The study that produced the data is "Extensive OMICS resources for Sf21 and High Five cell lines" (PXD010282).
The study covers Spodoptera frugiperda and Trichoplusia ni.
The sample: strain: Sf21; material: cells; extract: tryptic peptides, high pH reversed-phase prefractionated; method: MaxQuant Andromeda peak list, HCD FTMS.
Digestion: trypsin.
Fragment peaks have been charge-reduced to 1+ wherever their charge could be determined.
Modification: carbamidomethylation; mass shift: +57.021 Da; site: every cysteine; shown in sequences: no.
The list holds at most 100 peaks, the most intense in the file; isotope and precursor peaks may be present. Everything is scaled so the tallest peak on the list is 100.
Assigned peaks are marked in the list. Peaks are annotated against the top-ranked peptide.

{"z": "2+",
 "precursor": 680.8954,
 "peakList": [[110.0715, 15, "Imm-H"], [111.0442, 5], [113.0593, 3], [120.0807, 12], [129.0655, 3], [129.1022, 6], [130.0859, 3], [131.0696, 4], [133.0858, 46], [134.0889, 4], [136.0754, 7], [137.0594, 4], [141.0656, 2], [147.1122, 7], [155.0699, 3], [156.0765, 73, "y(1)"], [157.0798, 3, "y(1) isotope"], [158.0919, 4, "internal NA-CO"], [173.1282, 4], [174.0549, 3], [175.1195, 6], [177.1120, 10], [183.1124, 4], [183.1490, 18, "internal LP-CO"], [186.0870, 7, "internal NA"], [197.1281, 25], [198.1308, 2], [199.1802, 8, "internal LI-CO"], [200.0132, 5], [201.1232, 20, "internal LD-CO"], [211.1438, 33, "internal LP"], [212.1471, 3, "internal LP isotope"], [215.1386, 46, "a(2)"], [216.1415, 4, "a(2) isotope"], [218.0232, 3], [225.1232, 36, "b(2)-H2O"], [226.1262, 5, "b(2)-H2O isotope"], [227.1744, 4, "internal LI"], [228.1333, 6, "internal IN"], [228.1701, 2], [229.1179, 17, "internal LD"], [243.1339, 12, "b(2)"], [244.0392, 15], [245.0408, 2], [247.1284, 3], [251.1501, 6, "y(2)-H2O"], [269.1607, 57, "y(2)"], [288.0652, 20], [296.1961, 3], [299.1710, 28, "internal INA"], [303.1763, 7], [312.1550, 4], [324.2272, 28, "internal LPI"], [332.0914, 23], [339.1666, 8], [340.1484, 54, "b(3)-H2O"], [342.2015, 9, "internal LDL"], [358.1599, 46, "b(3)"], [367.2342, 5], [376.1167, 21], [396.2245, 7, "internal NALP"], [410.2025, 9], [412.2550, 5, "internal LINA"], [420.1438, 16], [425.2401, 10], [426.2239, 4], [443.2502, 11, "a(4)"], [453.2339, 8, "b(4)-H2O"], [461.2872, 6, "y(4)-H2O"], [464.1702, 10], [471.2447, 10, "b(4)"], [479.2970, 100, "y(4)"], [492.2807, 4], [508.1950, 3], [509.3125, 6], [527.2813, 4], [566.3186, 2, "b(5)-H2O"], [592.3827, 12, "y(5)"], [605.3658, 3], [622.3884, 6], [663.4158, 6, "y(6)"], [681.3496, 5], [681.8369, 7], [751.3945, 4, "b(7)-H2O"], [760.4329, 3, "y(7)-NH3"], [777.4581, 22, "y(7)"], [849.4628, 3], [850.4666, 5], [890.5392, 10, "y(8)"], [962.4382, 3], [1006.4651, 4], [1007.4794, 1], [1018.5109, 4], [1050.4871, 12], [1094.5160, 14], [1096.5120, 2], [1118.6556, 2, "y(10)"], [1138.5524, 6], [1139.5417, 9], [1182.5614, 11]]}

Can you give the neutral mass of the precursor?
Subtract 1.00728 from the m/z and multiply the result by 2: 1359.776 Da.

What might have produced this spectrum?
ELDLINALPILH
Match probability: 0.99

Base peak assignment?
m/z 479.2970 is due to y(4), that is, the last 4 residues (PILH), charge 1+.

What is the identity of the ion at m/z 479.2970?
Assignment for m/z 479.2970: y(4), i.e. the last 4 residues (PILH), charge 1+.